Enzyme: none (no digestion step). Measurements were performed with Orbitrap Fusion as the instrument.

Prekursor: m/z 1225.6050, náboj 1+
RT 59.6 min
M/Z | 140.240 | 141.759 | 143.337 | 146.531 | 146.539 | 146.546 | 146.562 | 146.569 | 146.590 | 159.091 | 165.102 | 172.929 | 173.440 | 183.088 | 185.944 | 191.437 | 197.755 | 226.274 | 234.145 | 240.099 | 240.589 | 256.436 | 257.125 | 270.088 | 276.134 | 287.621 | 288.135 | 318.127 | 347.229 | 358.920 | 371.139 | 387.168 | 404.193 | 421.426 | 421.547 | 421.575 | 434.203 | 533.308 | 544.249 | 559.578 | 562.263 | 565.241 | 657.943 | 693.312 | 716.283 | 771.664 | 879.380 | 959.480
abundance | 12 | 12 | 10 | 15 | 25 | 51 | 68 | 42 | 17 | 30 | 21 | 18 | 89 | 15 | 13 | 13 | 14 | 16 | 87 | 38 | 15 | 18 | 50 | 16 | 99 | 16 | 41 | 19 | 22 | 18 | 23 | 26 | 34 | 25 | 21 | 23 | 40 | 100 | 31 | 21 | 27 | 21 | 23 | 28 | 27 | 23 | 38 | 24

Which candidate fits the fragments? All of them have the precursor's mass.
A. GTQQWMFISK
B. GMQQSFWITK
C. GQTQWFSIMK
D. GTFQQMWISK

Candidate D. Matched b and y ions stand at 3 for A, 0 for B, 0 for C and 6 for D.

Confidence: confident, 99%
Interpreted peaks:
159.091 immonium W
234.145 y2
347.229 y3
404.193 internal FQQ
434.203 b4
533.308 y4
544.249 b5-H2O
562.263 b5
879.380 b7